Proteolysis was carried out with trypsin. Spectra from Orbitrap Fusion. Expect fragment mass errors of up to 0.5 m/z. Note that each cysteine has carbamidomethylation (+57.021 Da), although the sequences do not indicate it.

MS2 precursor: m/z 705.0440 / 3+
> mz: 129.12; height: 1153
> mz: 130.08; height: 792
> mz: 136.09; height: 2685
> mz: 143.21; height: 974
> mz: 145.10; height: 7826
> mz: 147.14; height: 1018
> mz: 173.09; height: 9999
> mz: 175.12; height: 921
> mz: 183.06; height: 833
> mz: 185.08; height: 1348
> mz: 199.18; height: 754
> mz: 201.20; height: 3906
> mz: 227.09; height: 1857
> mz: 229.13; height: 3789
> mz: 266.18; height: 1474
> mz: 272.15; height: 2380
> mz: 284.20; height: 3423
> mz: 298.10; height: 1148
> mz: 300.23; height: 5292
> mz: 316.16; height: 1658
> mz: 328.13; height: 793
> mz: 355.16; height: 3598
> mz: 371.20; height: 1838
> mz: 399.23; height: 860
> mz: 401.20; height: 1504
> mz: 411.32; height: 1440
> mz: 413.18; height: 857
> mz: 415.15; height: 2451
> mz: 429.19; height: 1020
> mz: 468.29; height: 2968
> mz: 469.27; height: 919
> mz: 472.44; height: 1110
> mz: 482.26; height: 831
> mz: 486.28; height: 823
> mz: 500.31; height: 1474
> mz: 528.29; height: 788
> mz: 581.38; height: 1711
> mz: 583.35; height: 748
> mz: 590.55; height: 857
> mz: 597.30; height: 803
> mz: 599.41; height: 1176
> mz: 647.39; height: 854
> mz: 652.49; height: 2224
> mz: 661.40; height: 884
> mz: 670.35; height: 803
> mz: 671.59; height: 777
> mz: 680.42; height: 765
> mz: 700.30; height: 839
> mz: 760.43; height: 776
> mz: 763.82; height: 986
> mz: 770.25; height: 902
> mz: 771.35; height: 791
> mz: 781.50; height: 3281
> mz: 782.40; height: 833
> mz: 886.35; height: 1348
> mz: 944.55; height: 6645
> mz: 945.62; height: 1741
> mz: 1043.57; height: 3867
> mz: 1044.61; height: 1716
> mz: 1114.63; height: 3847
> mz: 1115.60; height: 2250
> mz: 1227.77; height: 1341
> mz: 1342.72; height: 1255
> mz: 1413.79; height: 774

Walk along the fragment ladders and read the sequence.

Precursor m/z = 705.0440, charge = 3+, neutral mass = 2112.110 Da.

y-ion ladder, read starting at the C-terminus, from H2O plus a proton (19.018):
y1 147.14: +128.12 = K/Q
y2 284.20: +137.06 = H
y3 355.16: +70.96 = A
y4 468.29: +113.13 = L/I
y5 581.38: +113.09 = L/I
y6 652.49: +71.11 = A
y7 781.50: +129.01 = E
y8 944.55: +163.05 = Y
y9 1043.57: +99.02 = V
y10 1114.63: +71.06 = A
y11 1227.77: +113.14 = L/I
y12 1342.72: +114.95 = D
y13 1413.79: +71.07 = A
Going from the last y ion to the whole peptide (MH+): 699.33 = an unresolved gap

b series, N-terminal end first, starting from the mass of a proton (1.007):
b2 173.09: +172.08 = tentatively A + T, or D + G, order unknown
b3 272.15: +99.06 = V
b4 401.20: +129.05 = E
b? 700.30: +299.10 = tentatively L/I + W, order unknown
b? 771.35: +71.05 = A
b? 886.35: +115.00 = D

Together the steps give (172.08 Da)VE(299.10 Da)ADLAVYEALLAH(K/Q), with each open stretch written as its mass. Any L could be I.

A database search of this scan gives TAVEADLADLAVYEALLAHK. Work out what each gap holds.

172.08: TA, 172.085 by calculation
299.10: ADL, 299.148 by calculation
Calculated mass 2112.110 Da; observed 2112.110 Da.

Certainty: 99%
Assignments: 173.09 = b2+, 145.10 = a2+, 944.55 = y8+, 201.20 = b4++, 1043.57 = y9+, 1114.63 = y10+, 355.16 = y3+, 284.20 = y2+, 781.50 = y7+, 468.29 = y4+, 136.09 = imm. Y, 272.15 = b3+, 1115.60 = y10+ isotope, 652.49 = y6+, 945.62 = y8+ isotope, 1044.61 = y9+ isotope, 581.38 = y5+, 401.20 = b4+, 266.18 = y2-H2O+, 500.31 = b10++, 886.35 = b9+, 1227.77 = y11+, 1342.72 = y12+, 129.12 = y1-H2O+, 147.14 = y1+, 763.82 = y14++, 469.27 = y4+ isotope, 700.30 = b7+, 782.40 = y7+ isotope, 771.35 = b8+, 1413.79 = y13+